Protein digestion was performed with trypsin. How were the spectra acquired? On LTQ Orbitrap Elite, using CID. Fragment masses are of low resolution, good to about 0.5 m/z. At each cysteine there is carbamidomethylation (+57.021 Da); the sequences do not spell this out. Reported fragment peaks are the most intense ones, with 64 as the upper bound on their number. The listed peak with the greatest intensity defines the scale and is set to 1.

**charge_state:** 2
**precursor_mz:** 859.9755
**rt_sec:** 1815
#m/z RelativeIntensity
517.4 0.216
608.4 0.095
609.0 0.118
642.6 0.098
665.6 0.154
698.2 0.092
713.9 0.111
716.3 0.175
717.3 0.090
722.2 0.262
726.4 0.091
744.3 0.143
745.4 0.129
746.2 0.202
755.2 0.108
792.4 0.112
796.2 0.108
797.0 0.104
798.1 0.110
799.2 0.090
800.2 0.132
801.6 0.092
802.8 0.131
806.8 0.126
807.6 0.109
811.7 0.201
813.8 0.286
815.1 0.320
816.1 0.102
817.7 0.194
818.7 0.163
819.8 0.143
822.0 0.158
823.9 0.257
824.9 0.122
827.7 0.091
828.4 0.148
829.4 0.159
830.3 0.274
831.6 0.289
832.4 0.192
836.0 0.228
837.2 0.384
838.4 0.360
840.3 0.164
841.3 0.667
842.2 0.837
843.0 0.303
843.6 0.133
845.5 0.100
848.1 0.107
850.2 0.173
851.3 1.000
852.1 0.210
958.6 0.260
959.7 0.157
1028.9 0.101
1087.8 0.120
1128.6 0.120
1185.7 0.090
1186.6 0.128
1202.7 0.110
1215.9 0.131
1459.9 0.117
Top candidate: no peptide assigned
Neutral mass: 1717.936 Da